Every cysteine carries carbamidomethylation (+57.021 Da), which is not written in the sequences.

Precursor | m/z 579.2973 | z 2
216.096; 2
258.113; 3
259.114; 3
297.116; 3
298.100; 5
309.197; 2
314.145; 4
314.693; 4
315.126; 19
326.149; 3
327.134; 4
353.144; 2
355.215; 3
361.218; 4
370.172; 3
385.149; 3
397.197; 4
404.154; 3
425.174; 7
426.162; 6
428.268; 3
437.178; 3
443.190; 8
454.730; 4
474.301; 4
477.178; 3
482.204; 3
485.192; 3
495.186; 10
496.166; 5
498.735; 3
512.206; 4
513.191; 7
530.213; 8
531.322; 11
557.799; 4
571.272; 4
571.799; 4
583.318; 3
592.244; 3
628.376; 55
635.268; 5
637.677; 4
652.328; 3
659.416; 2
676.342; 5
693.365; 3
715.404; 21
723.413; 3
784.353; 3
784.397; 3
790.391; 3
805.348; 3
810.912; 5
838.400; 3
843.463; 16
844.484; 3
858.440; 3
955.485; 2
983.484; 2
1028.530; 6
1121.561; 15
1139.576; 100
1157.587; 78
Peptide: QGEQSPGLSVR
Estimated confidence: 0.99
Matched intensity: 51%
Cleavage: one end was not made by the enzyme
Order taken from the database: Q1-E3, S9-V10
Annotated peaks:
1157.587,precursor
628.376,y6
715.404,y7
315.126,b3
843.463,y8
531.322,y5
443.190,b4
530.213,b5
513.191,b5-NH3
425.174,b4-H2O
426.162,b4-NH3
298.100,b3-NH3
474.301,y4
314.693,y6++
512.206,b5-H2O
361.218,y3
297.116,b3-H2O
370.172,int QSPG
955.485,y9-NH3
983.484,b10

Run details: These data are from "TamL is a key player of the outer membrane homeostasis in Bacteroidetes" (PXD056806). Sample species: Flavobacterium johnsoniae. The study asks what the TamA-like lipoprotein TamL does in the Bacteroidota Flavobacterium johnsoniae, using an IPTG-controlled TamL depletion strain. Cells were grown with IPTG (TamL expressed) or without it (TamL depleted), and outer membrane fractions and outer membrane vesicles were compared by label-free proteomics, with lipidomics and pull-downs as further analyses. Recorded for this sample: medium: CYE medium. The protease used was trypsin. Run on timsTOF Pro.